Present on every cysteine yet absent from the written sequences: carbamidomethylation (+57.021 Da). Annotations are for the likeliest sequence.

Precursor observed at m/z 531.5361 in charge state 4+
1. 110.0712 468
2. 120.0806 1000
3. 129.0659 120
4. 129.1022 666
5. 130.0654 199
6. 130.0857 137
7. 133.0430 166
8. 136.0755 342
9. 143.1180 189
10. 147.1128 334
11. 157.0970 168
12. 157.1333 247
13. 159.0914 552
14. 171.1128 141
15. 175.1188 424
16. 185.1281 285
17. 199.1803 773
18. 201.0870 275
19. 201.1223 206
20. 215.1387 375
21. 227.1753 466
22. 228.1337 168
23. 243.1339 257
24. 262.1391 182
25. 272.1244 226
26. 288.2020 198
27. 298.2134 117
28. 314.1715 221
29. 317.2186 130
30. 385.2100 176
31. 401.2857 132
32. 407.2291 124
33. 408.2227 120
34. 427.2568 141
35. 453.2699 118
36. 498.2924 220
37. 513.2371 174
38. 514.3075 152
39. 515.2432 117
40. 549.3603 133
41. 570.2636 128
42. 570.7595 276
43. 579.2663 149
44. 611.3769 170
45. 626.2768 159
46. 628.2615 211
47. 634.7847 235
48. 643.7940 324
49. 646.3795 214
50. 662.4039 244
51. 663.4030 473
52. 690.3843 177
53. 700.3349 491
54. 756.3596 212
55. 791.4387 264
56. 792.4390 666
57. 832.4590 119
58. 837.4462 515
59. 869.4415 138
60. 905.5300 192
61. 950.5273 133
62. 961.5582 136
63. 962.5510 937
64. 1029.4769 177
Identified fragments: [(147.1128, "y1+"), (262.1391, "y2+"), (513.2371, "y4+"), (628.2615, "y5+"), (756.3596, "y6+"), (869.4415, "y7+"), (1029.4769, "y8+"), (515.2432, "y8++"), (579.2663, "y9++"), (643.7940, "y10++"), (700.3349, "y11++"), (227.1753, "b2+"), (611.3769, "b6+"), (129.1022, "y1-H2O+"), (130.0857, "y1-NH3+"), (570.2636, "y9-H2O++"), (570.7595, "y9-NH3++"), (634.7847, "y10-H2O++"), (199.1803, "a2+"), (272.1244, "int(AEA)"), (298.2134, "int(LLA)"), (314.1715, "int(LAE)"), (385.2100, "int(LAEA)"), (427.2568, "int(LLAE)"), (110.0712, "imm(H)"), (133.0430, "imm(C(cam))")]
Best hit: LLLAEALLEQCLKDNHDK
Probability correct: 99%
Mods: only the fixed ones
Monoisotopic mass: 2122.1092 Da
Explained intensity: 40%

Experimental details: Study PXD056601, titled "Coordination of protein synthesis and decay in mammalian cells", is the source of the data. The sample was taken from Mus musculus. The study asks how changes in global protein synthesis rates alter protein degradation and dilution rates in mammalian cells. It combines live-cell imaging and modelling with label-free proteomics of mouse fibroblasts (NIH/3T3) and mouse embryonic stem cells (CGR8) treated with cycloheximide or DMSO vehicle. Protease: trypsin. Fragmentation was carried out by HCD, with Orbitrap Exploris 480 as the instrument.